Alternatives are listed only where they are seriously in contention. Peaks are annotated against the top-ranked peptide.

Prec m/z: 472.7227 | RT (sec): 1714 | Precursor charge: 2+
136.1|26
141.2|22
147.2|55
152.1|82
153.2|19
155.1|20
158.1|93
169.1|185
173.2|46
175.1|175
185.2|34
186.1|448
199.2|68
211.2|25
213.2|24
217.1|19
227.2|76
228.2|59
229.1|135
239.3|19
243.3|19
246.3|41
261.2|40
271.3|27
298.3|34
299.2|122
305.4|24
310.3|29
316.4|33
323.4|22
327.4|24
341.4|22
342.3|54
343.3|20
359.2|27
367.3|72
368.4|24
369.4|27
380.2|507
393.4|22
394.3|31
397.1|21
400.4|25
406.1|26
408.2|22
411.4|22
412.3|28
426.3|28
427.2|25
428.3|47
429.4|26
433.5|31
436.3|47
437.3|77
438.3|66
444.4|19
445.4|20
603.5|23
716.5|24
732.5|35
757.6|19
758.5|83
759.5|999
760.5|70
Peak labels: a2 (158.1), b2-NH3 (169.1), b2 (186.1), y2-NH3 (299.2), y5^2+ (380.2), y5 (759.5), y5 M+1 (760.5)
First choice: GQPC[Carbamidomethyl]WYK[Label:13C(6)]
Confidence: strong
Formula: C37[13C]6H59N11O11S | Precursor mass error: -1.0 ppm | Intensity explained: 52% | Backbone bonds with an ion: 1 of 6 | Observed mass: 943.431 Da | Order not shown by the fragments: G1-Q2, P3-K7

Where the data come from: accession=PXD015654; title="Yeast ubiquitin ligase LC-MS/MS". Derived from Saccharomyces cerevisiae. The sample: material: cells; medium: synthetic complete medium (SILAC light/heavy); time: early logarithmic phase. Protease: trypsin. Measured on LTQ Orbitrap Velos (CID). MS2 resolution: low (0.5 m/z tolerance).